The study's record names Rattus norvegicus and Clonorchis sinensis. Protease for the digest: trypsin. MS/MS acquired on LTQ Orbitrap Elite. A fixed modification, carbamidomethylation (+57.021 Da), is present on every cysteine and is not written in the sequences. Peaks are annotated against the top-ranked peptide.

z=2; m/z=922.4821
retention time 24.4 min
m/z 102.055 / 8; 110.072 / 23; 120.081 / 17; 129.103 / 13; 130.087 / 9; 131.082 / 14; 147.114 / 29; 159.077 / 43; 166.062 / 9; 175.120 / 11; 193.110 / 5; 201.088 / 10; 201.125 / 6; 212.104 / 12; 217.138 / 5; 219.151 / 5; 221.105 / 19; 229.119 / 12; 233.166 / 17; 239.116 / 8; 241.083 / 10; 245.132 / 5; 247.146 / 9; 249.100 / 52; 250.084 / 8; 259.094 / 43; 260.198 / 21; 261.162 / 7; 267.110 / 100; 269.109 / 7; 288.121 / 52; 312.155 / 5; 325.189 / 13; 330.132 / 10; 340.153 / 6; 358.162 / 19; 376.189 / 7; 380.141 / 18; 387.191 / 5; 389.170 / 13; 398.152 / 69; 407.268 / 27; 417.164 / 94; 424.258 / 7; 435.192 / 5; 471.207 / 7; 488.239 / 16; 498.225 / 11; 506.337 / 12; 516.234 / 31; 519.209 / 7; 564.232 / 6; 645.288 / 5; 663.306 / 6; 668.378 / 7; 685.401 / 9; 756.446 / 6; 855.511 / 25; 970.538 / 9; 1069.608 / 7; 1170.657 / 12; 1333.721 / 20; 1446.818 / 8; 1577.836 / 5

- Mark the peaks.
  175.120 = y1 +R, 685.401 = y6, 756.446 = y7 +A, 855.511 = y8 +V, 970.538 = y9 +D, 1069.608 = y10 +V, 1170.657 = y11 +T, 1333.721 = y12 +Y, 1446.818 = y13 +I, 1577.836 = y14 +M, 267.110 = b2 +EH, 398.152 = b3 +M, 668.378 = y6-NH3, 249.100 = b2-H2O, 380.141 = b3-H2O, 102.055 = a1, 239.116 = a2, 325.189 = internal PNL, 424.258 = internal PNLV, 110.072 = H immonium

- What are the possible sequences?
  EHMIYTVDVAPNLVSR (confidence 99%)

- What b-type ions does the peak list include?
  b2 and b3.

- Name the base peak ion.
  Assignment for m/z 267.110: b2, i.e. the first 2 residues (EH), charge 1+.